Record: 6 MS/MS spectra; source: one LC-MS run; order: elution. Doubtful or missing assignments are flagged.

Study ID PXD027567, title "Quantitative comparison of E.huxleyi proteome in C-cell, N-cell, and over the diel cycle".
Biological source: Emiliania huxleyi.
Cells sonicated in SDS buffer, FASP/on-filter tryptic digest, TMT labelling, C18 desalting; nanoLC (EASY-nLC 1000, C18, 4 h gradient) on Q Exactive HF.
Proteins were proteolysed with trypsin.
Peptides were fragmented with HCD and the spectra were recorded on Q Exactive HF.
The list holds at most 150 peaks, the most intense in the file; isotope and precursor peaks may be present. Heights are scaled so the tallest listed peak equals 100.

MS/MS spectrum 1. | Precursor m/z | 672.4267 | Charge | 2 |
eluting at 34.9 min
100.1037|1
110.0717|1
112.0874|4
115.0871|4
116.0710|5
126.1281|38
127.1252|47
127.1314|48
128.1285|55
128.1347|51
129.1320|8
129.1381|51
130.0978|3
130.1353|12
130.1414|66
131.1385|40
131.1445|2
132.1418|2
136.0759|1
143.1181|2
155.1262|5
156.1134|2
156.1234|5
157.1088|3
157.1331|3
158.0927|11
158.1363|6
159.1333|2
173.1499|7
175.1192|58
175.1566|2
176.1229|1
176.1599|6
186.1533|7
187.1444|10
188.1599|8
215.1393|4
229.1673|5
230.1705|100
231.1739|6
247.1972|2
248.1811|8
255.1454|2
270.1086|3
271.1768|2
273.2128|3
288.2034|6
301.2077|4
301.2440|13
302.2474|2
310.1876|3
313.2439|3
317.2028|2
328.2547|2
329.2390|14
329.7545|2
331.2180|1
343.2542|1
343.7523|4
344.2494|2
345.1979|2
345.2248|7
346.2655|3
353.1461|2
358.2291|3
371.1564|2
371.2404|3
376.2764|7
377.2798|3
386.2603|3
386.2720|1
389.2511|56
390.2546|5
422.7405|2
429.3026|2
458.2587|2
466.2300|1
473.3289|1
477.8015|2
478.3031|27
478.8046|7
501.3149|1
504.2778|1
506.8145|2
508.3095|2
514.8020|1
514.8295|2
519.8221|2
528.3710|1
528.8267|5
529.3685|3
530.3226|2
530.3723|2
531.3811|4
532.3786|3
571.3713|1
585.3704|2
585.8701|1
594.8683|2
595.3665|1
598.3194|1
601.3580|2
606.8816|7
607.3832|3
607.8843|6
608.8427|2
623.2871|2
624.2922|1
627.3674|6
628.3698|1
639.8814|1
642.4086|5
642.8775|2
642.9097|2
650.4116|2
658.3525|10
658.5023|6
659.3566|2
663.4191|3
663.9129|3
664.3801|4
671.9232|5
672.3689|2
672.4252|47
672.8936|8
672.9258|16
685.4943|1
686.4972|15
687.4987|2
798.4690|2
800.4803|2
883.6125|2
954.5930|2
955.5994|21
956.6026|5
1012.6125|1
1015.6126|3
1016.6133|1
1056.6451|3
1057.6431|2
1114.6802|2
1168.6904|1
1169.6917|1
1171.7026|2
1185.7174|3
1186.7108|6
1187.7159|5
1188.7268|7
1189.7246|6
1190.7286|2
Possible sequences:
* [+229.1629]-VK[+229.1629]PGDTIR - 85%
Cleavages seen: 6 of 7
Peak annotations: 230.1705 = intact tag | 130.1414 = reporter ion | 175.1192 = y1 | 389.2511 = y3 | 128.1285 = reporter ion | 128.1347 = reporter ion | 129.1381 = reporter ion | 127.1314 = reporter ion | 672.4252 = precursor^2+ | 127.1252 = reporter ion | 131.1385 = reporter ion | 126.1281 = reporter ion | 478.3031 = b5^2+ | 955.5994 = b5 | 672.9258 = precursor^2+ M+1 | 686.4972 = b2 | 329.2390 = b1 | 301.2440 = a1 | 130.1353 = reporter ion | 158.0927 = y1-NH3 | 187.1444 = int TI-CO | 658.3525 = y6 | 129.1320 = reporter ion | 478.8046 = b5^2+ M+1 | 231.1739 = intact tag M+1 | 627.3674 = int K[+229.1629]PGD | 288.2034 = y2 | 658.5023 = a2 | 390.2546 = y3 M+1 | 956.6026 = b5 M+1 | 528.8267 = b6^2+ | 112.0874 = immonium R-NH3 | 215.1393 = int TI | 1015.6126 = y7 | 663.4191 = precursor-H2O^2+ | 157.1088 = y1-H2O | 270.1086 = int PGD | 1056.6451 = b6 | 371.2404 = y3-H2O | 131.1445 = reporter ion | 687.4987 = b2 M+1 | 585.3704 = b7^2+ | 271.1768 = y2-NH3 | 659.3566 = y6 M+1 | 1057.6431 = b6 M+1 | 519.8221 = b6-H2O^2+ | 132.1418 = reporter ion M+1 | 302.2474 = a1 M+1 | 508.3095 = y7^2+ | 371.1564 = int PGDT | 504.2778 = y4 | 1016.6133 = y7 M+1 | 585.8701 = b7^2+ M+1 | 176.1229 = y1 M+1 | 628.3698 = int K[+229.1629]PGD M+1

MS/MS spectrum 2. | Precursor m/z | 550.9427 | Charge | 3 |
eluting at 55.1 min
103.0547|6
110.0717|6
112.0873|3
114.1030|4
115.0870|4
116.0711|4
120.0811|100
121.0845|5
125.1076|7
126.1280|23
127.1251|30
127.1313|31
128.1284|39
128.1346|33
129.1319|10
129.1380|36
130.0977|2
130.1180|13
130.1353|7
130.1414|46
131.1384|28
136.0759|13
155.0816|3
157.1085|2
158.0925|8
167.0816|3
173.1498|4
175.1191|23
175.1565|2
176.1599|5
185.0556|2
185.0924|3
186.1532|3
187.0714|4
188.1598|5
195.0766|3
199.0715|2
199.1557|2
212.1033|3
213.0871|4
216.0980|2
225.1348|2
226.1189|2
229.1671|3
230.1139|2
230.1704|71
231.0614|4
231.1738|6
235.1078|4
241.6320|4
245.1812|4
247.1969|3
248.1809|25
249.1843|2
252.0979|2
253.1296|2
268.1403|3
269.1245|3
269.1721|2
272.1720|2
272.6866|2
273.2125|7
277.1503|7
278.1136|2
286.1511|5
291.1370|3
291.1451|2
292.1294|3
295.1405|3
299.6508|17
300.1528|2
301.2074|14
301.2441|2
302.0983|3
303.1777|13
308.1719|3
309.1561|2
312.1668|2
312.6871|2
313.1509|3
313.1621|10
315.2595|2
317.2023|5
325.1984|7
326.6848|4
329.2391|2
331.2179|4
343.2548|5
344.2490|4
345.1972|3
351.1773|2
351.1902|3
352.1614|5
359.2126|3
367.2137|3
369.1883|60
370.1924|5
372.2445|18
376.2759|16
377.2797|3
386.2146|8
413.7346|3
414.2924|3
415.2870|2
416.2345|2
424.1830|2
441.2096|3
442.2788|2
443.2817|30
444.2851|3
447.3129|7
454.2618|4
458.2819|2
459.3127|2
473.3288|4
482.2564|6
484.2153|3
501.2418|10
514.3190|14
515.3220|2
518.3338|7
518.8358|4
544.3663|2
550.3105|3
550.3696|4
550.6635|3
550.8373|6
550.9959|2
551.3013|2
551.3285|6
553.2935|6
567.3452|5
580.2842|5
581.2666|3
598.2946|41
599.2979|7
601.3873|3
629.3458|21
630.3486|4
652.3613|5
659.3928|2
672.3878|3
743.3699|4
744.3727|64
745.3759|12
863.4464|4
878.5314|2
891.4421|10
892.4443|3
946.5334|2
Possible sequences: unknown

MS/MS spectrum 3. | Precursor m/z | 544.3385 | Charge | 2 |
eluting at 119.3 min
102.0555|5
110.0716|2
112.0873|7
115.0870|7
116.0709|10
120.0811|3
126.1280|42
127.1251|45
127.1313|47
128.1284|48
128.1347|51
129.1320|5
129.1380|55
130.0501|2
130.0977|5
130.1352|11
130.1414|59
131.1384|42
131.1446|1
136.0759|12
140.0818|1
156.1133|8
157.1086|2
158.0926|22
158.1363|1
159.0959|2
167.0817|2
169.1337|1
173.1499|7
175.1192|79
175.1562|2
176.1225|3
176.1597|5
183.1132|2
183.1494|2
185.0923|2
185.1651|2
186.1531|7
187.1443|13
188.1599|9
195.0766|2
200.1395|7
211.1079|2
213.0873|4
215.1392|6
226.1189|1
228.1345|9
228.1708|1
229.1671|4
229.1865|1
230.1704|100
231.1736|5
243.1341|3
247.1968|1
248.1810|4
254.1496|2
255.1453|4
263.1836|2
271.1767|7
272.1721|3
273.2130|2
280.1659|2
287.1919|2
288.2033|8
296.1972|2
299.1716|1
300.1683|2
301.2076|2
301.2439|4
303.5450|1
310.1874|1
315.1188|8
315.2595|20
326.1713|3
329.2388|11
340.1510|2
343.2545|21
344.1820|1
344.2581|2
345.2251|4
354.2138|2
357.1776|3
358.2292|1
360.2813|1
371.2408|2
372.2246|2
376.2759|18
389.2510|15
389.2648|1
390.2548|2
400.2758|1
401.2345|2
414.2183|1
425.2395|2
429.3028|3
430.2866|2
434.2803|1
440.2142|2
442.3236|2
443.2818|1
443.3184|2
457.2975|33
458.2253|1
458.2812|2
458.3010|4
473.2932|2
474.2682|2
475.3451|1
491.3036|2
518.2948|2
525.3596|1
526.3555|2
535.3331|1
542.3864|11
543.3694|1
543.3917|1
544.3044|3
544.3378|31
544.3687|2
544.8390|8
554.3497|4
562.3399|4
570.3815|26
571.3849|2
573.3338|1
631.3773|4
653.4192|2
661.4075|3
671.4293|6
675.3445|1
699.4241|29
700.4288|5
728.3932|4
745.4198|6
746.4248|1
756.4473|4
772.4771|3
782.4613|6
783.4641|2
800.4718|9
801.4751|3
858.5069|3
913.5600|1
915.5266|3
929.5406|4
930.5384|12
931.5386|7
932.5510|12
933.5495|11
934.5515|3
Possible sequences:
* [+229.1629]-INLETLR - 90%
Cleavages seen: 6 of 6
Peak annotations: 230.1704 = intact tag | 175.1192 = y1 | 130.1414 = reporter ion | 129.1380 = reporter ion | 128.1347 = reporter ion | 128.1284 = reporter ion | 127.1313 = reporter ion | 127.1251 = reporter ion | 126.1280 = reporter ion | 131.1384 = reporter ion | 457.2975 = b2 | 544.3378 = precursor^2+ | 699.4241 = b4 | 570.3815 = b3 | 158.0926 = y1-NH3 | 343.2545 = b1 | 315.2595 = a1 | 389.2510 = y3 | 187.1443 = int TL-CO | 130.1352 = reporter ion | 542.3864 = a3 | 228.1345 = int NL | 800.4718 = b5 | 544.8390 = precursor^2+ M+1 | 288.2033 = y2 | 271.1767 = y2-NH3 | 112.0873 = immonium R-NH3 | 200.1395 = int NL-CO | 215.1392 = int TL | 782.4613 = b5-H2O | 745.4198 = y6 | 671.4293 = a4 | 700.4288 = b4 M+1 | 129.1320 = reporter ion | 231.1736 = intact tag M+1 | 102.0555 = immonium E | 728.3932 = y6-NH3 | 458.3010 = b2 M+1 | 631.3773 = y5 | 176.1225 = y1 M+1 | 357.1776 = int NLE | 429.3028 = a2 | 326.1713 = int LET-H2O | 772.4771 = a5 | 243.1341 = int LE | 801.4751 = b5 M+1 | 372.2246 = y3-NH3 | 157.1086 = y1-H2O | 571.3849 = b3 M+1 | 371.2408 = y3-H2O | 518.2948 = y4 | 783.4641 = b5-H2O M+1 | 344.2581 = b1 M+1 | 390.2548 = y3 M+1 | 159.0959 = y1-NH3 M+1 | 746.4248 = y6 M+1 | 535.3331 = precursor-H2O^2+ | 543.3917 = a3 M+1 | 131.1446 = reporter ion | 344.1820 = int LET | 458.2253 = int NLET | 913.5600 = b6

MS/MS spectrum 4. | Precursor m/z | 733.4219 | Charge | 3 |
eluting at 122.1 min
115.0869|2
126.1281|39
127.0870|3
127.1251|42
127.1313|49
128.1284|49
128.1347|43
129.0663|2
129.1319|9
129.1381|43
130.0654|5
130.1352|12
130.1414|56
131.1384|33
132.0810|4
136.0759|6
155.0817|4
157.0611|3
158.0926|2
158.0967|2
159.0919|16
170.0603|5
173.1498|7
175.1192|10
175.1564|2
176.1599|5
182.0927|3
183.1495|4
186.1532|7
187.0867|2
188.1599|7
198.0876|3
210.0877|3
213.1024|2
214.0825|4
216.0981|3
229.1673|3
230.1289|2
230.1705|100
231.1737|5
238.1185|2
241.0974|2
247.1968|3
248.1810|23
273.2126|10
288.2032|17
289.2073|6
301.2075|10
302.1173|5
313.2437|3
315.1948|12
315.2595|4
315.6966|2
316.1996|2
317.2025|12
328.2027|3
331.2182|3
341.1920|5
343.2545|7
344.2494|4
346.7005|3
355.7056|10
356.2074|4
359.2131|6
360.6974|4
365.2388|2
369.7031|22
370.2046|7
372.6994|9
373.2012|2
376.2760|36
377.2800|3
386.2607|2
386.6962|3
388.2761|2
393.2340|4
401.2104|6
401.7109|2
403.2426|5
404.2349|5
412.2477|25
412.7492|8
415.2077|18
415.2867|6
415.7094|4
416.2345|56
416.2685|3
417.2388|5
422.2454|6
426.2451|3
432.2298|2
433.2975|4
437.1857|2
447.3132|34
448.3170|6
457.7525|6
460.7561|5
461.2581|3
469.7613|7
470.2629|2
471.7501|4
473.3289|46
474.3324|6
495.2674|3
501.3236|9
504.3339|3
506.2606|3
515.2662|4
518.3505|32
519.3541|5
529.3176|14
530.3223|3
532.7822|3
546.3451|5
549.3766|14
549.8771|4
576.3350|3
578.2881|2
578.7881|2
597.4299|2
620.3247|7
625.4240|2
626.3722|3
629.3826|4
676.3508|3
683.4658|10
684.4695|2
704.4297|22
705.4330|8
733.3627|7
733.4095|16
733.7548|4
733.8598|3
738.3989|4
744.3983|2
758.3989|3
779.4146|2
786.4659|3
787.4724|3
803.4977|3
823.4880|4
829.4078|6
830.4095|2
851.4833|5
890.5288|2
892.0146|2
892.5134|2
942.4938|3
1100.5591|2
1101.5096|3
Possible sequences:
* [+229.1629]-ADPLC[+57.0215]AEDGK[+229.1629]PLPK[+229.1629] - 85%
Cleavages seen: 7 of 13
Peak annotations: 230.1705 = intact tag | 130.1414 = reporter ion | 416.2345 = b2 | 128.1284 = reporter ion | 127.1313 = reporter ion | 473.3289 = y2 | 128.1347 = reporter ion | 129.1381 = reporter ion | 127.1251 = reporter ion | 126.1281 = reporter ion | 376.2760 = y1 | 131.1384 = reporter ion | 549.3766 = y6^2+ | 130.1352 = reporter ion | 683.4658 = y4 | 301.2075 = b1 | 273.2126 = a1 | 129.1319 = reporter ion | 474.3324 = y2 M+1 | 231.1737 = intact tag M+1 | 417.2388 = b2 M+1 | 549.8771 = y6^2+ M+1 | 758.3989 = b10^2+ | 1101.5096 = b8 | 377.2800 = y1 M+1 | 626.3722 = b4 | 892.0146 = y12^2+ | 684.4695 = y4 M+1 | 892.5134 = y12^2+ M+1 | 625.4240 = int GK[+229.1629]PL

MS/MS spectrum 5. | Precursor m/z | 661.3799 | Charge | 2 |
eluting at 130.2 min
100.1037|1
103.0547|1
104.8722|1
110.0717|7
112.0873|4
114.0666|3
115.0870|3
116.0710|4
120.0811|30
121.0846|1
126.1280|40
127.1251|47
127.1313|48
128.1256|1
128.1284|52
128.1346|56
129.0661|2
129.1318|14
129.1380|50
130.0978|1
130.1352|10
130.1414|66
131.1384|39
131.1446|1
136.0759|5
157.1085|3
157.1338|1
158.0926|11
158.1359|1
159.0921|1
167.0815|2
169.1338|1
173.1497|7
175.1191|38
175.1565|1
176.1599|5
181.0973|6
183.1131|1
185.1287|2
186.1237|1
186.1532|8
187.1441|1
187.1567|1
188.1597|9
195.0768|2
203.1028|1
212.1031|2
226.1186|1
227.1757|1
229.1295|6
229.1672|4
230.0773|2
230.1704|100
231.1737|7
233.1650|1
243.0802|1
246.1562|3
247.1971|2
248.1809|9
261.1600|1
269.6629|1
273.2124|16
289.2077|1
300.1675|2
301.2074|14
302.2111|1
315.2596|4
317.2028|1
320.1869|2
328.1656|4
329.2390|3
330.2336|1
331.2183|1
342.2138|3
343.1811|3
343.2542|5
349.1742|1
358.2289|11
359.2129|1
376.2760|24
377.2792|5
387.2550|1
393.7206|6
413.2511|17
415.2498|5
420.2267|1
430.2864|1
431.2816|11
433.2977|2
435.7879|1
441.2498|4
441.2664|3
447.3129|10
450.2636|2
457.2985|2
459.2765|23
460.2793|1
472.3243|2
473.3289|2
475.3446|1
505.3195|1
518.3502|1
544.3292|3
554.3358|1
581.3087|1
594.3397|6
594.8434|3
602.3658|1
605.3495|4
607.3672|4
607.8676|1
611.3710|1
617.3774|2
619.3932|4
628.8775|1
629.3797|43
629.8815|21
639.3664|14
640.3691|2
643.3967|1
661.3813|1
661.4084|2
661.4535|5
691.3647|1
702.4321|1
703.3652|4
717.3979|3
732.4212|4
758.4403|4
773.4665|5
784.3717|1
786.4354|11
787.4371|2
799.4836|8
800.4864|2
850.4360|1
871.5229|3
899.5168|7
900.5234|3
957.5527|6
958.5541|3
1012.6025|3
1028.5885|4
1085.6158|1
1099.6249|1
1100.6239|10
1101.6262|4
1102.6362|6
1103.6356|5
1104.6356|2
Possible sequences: no confident match

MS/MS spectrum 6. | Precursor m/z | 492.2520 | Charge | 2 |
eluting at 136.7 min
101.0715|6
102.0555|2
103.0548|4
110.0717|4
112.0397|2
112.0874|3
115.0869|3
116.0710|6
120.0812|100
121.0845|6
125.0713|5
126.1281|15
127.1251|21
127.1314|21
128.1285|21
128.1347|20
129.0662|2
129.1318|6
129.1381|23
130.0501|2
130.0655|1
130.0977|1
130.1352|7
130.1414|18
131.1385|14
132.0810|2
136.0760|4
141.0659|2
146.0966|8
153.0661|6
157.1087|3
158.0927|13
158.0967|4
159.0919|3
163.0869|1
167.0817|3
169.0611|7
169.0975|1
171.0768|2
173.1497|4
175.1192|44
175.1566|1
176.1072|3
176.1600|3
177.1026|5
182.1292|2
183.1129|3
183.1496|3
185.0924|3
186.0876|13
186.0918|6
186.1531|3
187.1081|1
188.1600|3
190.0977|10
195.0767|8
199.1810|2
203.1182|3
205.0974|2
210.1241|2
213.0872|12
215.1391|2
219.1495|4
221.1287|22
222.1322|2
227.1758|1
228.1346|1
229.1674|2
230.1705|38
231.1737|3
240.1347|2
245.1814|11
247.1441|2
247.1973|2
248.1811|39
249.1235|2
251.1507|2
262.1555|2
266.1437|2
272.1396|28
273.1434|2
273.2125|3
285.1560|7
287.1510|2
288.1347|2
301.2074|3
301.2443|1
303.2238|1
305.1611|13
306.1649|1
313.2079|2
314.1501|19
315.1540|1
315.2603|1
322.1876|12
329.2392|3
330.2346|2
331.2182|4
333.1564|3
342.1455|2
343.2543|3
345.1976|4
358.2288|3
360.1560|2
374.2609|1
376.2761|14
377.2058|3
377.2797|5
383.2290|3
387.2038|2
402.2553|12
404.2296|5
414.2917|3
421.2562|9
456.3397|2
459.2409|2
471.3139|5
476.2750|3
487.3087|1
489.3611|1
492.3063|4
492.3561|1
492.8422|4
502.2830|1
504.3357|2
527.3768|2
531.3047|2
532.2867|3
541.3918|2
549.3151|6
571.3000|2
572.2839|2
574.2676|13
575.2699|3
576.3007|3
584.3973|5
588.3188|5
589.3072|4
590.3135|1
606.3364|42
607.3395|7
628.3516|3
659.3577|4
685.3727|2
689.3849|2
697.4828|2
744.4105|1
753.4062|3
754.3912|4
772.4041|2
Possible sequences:
* [+42.0106]-STFGQVFR - 95%
Cleavages seen: 6 of 7
Peak annotations: 120.0812 = immonium F | 175.1192 = y1 | 606.3364 = y5 | 129.1381 = reporter ion | 127.1314 = reporter ion | 128.1285 = reporter ion | 127.1251 = reporter ion | 128.1347 = reporter ion | 130.1414 = reporter ion | 126.1281 = reporter ion | 131.1385 = reporter ion | 305.1611 = y2-NH3 | 158.0927 = y1-NH3 | 213.0872 = b2-H2O | 322.1876 = y2 | 421.2562 = y3 | 130.1352 = reporter ion | 607.3395 = y5 M+1 | 285.1560 = int GQV | 129.1318 = reporter ion | 549.3151 = y4 | 121.0845 = immonium F M+1 | 101.0715 = immonium Q | 404.2296 = y3-NH3 | 589.3072 = y5-NH3 | 333.1564 = int FGQ | 753.4062 = y6 | 112.0874 = immonium R-NH3 | 532.2867 = y4-NH3 | 377.2058 = y6^2+ | 157.1087 = y1-H2O | 531.3047 = y4-H2O | 102.0555 = a1 | 360.1560 = b3-H2O | 590.3135 = y5-NH3 M+1 | 306.1649 = y2-NH3 M+1